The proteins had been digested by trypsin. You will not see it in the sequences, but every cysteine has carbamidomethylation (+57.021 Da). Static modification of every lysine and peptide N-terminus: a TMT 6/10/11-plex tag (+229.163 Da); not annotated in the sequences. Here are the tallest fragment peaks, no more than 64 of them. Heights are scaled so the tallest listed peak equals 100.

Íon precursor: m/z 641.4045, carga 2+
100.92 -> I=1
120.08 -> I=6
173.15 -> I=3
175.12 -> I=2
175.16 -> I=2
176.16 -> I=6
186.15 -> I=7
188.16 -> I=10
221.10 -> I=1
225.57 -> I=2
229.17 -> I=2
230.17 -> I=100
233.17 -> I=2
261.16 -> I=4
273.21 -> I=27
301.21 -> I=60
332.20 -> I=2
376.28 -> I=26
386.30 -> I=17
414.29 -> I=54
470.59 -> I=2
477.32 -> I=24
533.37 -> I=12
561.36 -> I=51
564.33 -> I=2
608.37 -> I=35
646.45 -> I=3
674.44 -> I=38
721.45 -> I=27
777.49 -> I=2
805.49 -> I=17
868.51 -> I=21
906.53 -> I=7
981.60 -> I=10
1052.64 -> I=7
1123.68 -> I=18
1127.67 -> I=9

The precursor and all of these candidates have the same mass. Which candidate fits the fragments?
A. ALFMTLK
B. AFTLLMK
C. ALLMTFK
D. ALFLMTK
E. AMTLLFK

Best fit: D

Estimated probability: 99%
What each peak is: {"imm(F)": 120.08, "cleaved tag": 230.17, "internal-LF-CO": 233.17, "internal-LF": 261.16, "a1": 273.21, "b1": 301.21, "y1": 376.28, "a2": 386.30, "b2": 414.29, "y2": 477.32, "a3": 533.37, "b3": 561.36, "y3": 608.37, "a4": 646.45, "b4": 674.44, "y4": 721.45, "a5": 777.49, "b5": 805.49, "y5": 868.51, "b6": 906.53, "y6": 981.60}